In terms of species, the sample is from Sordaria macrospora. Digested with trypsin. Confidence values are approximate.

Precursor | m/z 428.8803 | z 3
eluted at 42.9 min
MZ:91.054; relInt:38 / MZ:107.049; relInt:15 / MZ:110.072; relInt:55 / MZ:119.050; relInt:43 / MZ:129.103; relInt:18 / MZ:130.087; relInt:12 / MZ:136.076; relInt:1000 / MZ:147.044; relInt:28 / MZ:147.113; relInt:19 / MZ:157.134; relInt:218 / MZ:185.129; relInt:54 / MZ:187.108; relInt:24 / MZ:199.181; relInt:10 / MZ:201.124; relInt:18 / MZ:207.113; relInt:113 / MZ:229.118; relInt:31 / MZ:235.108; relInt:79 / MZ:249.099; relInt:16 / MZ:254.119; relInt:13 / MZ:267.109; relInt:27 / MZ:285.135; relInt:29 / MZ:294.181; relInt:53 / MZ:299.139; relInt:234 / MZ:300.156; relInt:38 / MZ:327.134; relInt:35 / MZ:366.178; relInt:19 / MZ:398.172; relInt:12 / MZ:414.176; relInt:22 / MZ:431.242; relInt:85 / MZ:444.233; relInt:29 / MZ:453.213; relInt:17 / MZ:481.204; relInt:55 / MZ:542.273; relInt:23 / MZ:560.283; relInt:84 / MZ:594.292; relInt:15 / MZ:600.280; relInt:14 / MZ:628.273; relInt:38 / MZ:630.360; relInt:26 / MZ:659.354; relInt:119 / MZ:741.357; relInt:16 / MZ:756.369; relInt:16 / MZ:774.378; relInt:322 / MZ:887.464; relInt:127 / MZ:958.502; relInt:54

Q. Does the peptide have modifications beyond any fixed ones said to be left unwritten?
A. No, none.

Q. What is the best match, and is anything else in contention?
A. YYALDVEHFK
Assignment confidence: 99%

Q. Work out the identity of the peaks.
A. imm(H) at 110.07, y(1)-H2O at 129.10, y(1)-NH3 at 130.09, imm(Y) at 136.08, y(1) at 147.11, internal-AL-CO at 157.13, internal-AL at 185.13, internal-LD-CO at 201.12, internal-YA-CO at 207.11, internal-LD at 229.12, internal-YA at 235.11, internal-EH-H2O at 249.10, internal-EH at 267.11, internal-HF at 285.14, y(2) at 294.18, a(2) at 299.14, internal-ALD at 300.16, b(2) at 327.13, internal-VEH at 366.18, b(3) at 398.17, internal-EHF at 414.18, y(3) at 431.24, y(7) 2+ at 444.23, internal-DVEH at 481.20, y(4)-H2O at 542.27, y(4) at 560.28, y(5) at 659.35, y(6)-H2O at 756.37, y(6) at 774.38, y(7) at 887.46, y(8) at 958.50

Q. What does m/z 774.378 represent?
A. The ion at m/z 774.378 is y(6), corresponding to the last 6 residues (DVEHFK), charge 1+.

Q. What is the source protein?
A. COP9 signalosome complex subunit 5 (SMACR_01901, A0A8S8ZX12), residues 213 to 222; number of other genes with the same peptide: 1.